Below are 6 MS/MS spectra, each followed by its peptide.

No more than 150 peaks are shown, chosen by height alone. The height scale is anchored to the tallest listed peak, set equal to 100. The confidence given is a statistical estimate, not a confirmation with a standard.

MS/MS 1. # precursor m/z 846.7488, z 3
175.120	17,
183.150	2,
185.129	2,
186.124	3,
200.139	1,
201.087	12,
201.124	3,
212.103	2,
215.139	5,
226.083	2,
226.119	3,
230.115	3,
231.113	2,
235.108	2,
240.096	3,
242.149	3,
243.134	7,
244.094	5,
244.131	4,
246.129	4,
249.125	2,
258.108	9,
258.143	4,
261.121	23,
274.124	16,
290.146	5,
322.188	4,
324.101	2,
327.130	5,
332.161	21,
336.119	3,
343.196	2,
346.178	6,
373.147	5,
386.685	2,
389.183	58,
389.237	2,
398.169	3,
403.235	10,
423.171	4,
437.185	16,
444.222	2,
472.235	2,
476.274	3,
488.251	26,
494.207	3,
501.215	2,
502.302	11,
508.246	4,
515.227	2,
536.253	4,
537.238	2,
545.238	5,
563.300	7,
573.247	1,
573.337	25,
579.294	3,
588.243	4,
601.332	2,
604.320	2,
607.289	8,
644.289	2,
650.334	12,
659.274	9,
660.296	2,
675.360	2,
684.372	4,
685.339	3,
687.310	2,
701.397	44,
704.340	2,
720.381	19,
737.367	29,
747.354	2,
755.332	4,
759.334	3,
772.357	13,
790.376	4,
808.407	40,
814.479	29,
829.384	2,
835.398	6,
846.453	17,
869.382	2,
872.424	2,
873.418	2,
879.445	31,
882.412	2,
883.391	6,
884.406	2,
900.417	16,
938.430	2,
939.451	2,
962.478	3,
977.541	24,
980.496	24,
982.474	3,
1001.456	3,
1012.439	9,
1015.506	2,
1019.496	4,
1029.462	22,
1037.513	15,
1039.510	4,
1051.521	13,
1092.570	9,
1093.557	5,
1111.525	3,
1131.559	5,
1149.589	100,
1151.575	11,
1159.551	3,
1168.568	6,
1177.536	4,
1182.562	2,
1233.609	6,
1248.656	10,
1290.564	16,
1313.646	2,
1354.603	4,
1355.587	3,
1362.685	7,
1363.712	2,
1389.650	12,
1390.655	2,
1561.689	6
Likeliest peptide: APNDFNLQEFNVGDYIQAVLDR
Estimated probability: 99%
Mods: none
Peaks accounted for: 175.12 y1; 212.10 int PN; 230.12 int QE-CO; 240.10 int QE-H2O; 242.15 int LQ; 258.11 int QE; 290.15 y2; 327.13 int PND; 336.12 int GDY; 398.17 b4; 403.24 y3; 502.30 y4; 545.24 b5; 573.34 y5; 588.24 int PNDFN; 659.27 b6; 684.37 y6-NH3; 701.40 y6; 755.33 b7-NH3; 772.36 b7; 814.48 y7; 872.42 a8; 882.41 b8-H2O; 883.39 b8-NH3; 900.42 b8; 977.54 y8; 1012.44 b9-NH3; 1029.46 b9; 1092.57 y9; 1131.56 y10-H2O; 1149.59 y10; 1248.66 y11; 1290.56 b11; 1362.69 y12; 1389.65 b12; 1390.66 b12 M+1; 1561.69 b14

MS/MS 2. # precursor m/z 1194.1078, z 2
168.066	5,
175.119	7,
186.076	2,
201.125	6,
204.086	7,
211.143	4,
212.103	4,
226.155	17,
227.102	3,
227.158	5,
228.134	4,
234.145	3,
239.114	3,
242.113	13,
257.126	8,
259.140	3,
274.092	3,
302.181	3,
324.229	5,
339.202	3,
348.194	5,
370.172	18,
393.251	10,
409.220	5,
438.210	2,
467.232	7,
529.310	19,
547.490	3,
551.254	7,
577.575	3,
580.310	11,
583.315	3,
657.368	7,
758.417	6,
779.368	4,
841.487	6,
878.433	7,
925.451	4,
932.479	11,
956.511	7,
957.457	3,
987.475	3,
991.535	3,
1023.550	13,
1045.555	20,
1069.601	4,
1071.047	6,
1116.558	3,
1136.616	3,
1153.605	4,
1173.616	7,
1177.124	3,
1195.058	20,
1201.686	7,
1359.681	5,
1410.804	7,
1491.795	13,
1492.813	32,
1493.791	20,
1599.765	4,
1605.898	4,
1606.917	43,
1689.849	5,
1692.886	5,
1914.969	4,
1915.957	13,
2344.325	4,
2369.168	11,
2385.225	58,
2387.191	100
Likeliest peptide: DGSISSSM[Oxidation]PVLDLIDAIQPGSIR
Estimated probability: 90%
Mods: oxidation on M8
Peaks accounted for: 175.12 y1; 242.11 int PGS; 339.20 int IQP; 370.17 int QPGS; 529.31 y5; 657.37 y6; 841.49 y8; 956.51 y9; 1069.60 y10; 1410.80 y13; 1599.77 b16-H2O; 1606.92 y15

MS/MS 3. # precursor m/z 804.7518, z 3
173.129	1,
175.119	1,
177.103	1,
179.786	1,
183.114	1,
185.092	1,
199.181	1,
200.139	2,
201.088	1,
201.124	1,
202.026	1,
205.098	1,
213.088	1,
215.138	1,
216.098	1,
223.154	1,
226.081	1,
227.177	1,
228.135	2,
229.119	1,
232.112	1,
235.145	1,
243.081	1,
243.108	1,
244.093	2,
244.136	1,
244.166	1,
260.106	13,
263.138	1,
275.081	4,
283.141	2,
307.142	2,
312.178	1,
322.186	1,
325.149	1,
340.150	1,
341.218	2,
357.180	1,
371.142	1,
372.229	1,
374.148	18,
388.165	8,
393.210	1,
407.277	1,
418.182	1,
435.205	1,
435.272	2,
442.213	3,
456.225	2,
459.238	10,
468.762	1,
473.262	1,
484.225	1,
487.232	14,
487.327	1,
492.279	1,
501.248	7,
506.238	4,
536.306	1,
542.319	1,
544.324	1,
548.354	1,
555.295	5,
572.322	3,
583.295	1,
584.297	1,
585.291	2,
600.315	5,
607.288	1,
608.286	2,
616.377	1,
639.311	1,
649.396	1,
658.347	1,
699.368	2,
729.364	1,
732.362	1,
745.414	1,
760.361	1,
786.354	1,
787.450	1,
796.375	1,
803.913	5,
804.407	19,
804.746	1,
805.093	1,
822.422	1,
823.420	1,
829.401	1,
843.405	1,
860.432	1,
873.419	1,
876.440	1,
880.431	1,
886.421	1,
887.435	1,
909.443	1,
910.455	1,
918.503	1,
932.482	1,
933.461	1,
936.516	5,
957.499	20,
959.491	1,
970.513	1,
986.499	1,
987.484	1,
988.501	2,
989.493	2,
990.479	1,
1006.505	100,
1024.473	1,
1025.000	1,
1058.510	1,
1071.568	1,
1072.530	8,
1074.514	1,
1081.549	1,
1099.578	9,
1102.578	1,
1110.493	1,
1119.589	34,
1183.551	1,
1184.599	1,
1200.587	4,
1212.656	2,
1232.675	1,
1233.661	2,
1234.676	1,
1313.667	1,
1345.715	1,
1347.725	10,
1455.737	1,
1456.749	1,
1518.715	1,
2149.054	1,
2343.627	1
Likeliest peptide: ILAHITGTEYLQDPDEEALRK
Estimated probability: 90%
Mods: none
Peaks accounted for: 199.18 a2; 200.14 y3-NH3 2+; 227.18 b2; 407.28 a4; 435.27 b4; 468.76 b9 2+; 548.35 b5; 616.38 y5; 729.36 y19 3+; 745.41 y6; 804.75 parent 3+; 873.42 y15-H2O 2+; 918.50 b9-H2O; 936.52 b9; 957.50 y8; 989.49 y17 2+; 1072.53 y9; 1099.58 b10; 1183.55 y10-NH3; 1200.59 y10; 1212.66 b11; 1313.67 y11; 1455.74 b13; 1456.75 b13 M+1

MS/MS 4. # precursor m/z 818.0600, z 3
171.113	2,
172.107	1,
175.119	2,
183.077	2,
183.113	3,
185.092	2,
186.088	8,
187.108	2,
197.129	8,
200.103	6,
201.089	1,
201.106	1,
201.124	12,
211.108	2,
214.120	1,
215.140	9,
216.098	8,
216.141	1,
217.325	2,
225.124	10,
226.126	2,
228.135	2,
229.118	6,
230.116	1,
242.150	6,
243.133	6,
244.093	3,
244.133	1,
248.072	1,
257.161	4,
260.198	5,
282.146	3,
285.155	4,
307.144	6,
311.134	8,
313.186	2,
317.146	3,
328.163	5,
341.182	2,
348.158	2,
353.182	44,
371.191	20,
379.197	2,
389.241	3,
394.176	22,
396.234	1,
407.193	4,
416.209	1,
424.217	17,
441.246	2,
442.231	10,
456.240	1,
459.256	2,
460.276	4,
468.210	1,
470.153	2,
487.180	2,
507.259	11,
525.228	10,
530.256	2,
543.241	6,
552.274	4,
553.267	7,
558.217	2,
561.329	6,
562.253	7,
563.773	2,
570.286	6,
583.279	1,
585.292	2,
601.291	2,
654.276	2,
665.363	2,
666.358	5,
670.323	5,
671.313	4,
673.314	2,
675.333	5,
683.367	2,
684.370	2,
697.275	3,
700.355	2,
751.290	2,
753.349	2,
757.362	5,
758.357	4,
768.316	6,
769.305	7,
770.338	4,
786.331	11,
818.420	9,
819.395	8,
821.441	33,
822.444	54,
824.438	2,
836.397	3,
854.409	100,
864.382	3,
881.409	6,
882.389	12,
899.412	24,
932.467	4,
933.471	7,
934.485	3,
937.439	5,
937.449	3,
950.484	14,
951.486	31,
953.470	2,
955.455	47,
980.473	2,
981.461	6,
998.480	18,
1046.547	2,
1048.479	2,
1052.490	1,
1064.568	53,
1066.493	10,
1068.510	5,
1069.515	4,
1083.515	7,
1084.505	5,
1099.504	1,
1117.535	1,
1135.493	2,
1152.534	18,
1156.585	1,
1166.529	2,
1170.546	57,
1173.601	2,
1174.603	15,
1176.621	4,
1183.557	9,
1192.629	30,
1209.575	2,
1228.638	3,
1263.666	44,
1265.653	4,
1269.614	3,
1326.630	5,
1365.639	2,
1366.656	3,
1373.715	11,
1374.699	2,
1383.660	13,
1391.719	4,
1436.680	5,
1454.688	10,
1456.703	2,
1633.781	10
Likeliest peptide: EVANEGDALVAGGVSQTPSYLSC[Carbamidomethyl]K
Estimated probability: 99%
Mods: carbamidomethylation on C23
Peaks accounted for: 171.11 int VA; 185.09 int PS; 186.09 int AN; 187.11 int VS; 201.12 a2; 211.11 b2-H2O; 214.12 int GGV; 216.10 int SQ; 228.14 int VAG; 229.12 b2; 230.12 int QT; 244.09 int NE; 248.07 int SC[Carbamidomethyl]; 282.15 b3-H2O; 285.16 int VAN; 307.14 y2; 317.15 int SQT; 348.16 int PSY; 394.18 y3; 507.26 y4; 525.23 b5-H2O; 543.24 b5; 670.32 y5; 697.28 b7-H2O; 757.36 y6; 768.32 b8-H2O; 769.31 b8-NH3; 786.33 b8; 836.40 y7-H2O; 854.41 y7; 882.39 b9-NH3; 899.41 b9; 937.45 y8-H2O; 955.46 y8; 980.47 b10-H2O; 981.46 b10-NH3; 998.48 b10; 1052.49 b11-NH3; 1066.49 y9-NH3; 1083.52 y9; 1152.53 y10-H2O; 1166.53 b13-NH3; 1170.55 y10; 1183.56 b13; 1269.61 y11; 1326.63 y12; 1365.64 y13-H2O; 1383.66 y13; 1436.68 y14-H2O; 1454.69 y14

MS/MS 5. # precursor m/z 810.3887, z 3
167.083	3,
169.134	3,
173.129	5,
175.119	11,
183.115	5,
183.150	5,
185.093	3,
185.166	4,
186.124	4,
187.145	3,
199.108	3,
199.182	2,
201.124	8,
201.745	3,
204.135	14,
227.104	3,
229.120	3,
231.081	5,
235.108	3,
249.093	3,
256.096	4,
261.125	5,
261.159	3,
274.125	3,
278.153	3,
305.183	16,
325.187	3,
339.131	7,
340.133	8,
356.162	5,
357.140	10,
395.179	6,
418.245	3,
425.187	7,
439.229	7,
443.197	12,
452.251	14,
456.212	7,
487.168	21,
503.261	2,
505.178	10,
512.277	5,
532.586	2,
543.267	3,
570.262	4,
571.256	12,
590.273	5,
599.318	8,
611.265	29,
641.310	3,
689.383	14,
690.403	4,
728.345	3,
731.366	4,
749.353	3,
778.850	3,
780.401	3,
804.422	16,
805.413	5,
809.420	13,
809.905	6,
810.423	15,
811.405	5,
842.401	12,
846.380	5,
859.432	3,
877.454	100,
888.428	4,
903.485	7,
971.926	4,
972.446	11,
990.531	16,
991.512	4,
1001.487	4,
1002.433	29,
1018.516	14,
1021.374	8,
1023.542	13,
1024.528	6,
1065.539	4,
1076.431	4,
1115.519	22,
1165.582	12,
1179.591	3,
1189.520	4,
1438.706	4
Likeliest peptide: [Acetyl]-SGSTVDSTTLC[Carbamidomethyl]LFDVDGTLTAAR
Estimated probability: 90%
Mods: acetylation on the N-terminus and carbamidomethylation on C11
Peaks accounted for: 175.12 y1; 256.10 b3-H2O; 357.14 b4-H2O; 418.25 y4; 452.25 y9 2+; 456.21 b5-H2O; 689.38 y7; 804.42 y8; 877.45 y16 2+; 903.49 y9; 1001.49 y10-NH3; 1018.52 y10; 1165.58 y11; 1438.71 y13

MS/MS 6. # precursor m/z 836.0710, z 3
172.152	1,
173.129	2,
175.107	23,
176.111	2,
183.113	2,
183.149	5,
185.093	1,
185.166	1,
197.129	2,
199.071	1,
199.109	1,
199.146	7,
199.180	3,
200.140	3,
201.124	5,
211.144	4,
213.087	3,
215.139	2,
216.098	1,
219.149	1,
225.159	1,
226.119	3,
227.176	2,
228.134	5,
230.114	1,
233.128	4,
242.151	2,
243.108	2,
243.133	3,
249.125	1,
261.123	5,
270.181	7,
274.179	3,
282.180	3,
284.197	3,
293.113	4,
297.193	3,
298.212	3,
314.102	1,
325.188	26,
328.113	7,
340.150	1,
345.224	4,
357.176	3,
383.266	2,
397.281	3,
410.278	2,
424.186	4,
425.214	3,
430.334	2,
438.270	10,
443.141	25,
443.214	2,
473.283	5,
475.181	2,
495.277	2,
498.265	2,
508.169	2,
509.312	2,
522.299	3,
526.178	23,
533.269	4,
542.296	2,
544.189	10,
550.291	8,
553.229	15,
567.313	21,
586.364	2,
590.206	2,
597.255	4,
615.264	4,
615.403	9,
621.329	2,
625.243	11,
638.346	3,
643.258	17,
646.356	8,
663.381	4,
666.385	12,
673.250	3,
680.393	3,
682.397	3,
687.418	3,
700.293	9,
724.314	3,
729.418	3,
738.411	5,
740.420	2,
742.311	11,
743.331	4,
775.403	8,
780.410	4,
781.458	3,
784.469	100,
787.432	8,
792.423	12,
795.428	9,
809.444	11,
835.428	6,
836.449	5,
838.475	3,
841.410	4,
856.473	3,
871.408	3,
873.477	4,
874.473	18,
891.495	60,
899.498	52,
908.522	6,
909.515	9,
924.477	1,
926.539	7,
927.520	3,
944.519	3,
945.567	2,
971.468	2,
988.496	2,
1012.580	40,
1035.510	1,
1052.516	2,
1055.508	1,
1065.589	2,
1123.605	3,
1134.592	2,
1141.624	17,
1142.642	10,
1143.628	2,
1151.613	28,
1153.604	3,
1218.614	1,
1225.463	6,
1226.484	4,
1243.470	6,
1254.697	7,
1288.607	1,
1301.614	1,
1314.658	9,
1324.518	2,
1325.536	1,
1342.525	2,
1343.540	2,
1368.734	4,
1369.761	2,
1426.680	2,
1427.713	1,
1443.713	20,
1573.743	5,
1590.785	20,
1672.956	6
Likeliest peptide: GPAPLNLEVPYYEFPDDDTVVVG
Estimated probability: 99%
Mods: none
Peaks accounted for: 175.11 y2; 176.11 y2 M+1; 226.12 b3; 274.18 y3; 282.18 int APL; 298.21 int VVV; 325.19 int PLN; 328.11 int PDD; 357.18 int NLE; 424.19 int PYY; 438.27 int PLNL; 443.14 int PDDD; 475.18 int FPDD; 522.30 a6; 533.27 b6-NH3; 544.19 int PDDDT; 550.29 b6; 553.23 int PYYE; 567.31 int PLNLE; 643.26 int PDDDTV; 646.36 b7-NH3; 663.38 b7; 666.39 int PLNLEV; 700.29 int PYYEF; 775.40 b8-NH3; 792.42 b8; 873.48 b9-H2O; 874.47 b9-NH3; 891.50 b9; 1134.59 b11-NH3; 1151.61 b11; 1314.66 b12; 1426.68 b13-NH3; 1443.71 b13; 1573.74 b14-NH3; 1590.79 b14

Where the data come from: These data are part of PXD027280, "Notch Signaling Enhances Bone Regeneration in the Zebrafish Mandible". Organism: Danio rerio. Digested with trypsin. The instrument used was Q Exactive HF. The software merged each recognised isotope cluster into one peak at charge 1.